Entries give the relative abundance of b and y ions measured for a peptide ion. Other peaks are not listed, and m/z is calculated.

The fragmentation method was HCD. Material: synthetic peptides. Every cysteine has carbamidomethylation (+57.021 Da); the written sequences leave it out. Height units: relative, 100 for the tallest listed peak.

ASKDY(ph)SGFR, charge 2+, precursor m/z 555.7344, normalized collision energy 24
159.0764  3% b2; 175.1190  7% y1; 287.1714  6% b3; 322.1874  2% y2; 379.2088  4% y3; 402.1983  10% b4; 466.2408  10% y4; 476.6999  100% y7^2+; 520.2159  58% y8^2+; 645.2280  6% b5
709.2705  17% y5; 824.2975  61% y6; 936.3499  4% b8; 952.3924  8% y7

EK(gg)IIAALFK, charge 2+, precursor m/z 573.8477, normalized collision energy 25
147.1128  21% y1; 294.1812  32% y2; 372.1878  25% b2; 407.2653  22% y3; 478.3024  24% y4; 485.2718  14% b3; 509.3264  13% y8^2+; 549.3395  59% y5; 598.3559  5% b4; 662.4236  65% y6
740.4301  6% b6; 775.5076  100% y7; 853.5142  9% b7; 1000.5826  12% b8

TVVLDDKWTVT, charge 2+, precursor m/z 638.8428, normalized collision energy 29
120.0655  17% y1; 201.1234  100% b2; 219.1339  11% y2; 300.1918  32% b3; 413.2758  4% b4; 479.2556  1% b8^2+; 506.2609  2% y4; 528.3028  2% b5; 529.7795  3% b9^2+; 634.3559  2% y5
643.3297  1% b6; 749.3828  4% y6; 771.4247  2% b7; 864.4098  13% y7; 957.5040  14% b8; 977.4938  12% y8; 1058.5516  12% b9; 1076.5623  15% y9; 1157.6201  1% b10

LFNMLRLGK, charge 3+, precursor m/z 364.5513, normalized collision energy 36
147.1128  24% y1; 204.1343  22% y2; 317.2183  19% y3; 359.2256  10% y6^2+; 473.3195  33% y4; 586.4035  100% y5; 717.4440  92% y6; 831.4869  63% y7

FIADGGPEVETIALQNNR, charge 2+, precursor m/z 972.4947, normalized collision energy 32
175.1190  5% y1; 261.1598  35% b2; 289.1619  5% y2; 332.1969  7% b3; 403.2048  18% y3; 447.2238  8% b4; 531.2634  34% y4; 561.2667  4% b6; 644.3475  38% y5; 692.3650  10% y12^2+
715.3846  85% y6; 787.3621  6% b8; 828.4686  26% y7; 886.4305  5% b9; 929.5163  51% y8; 1015.4731  1% b10; 1058.5588  100% y9; 1157.6273  38% y10; 1286.6699  8% y11; 1383.7227  58% y12
1440.7441  21% y13; 1497.7656  32% y14; 1612.7925  14% y15; 1683.8297  17% y16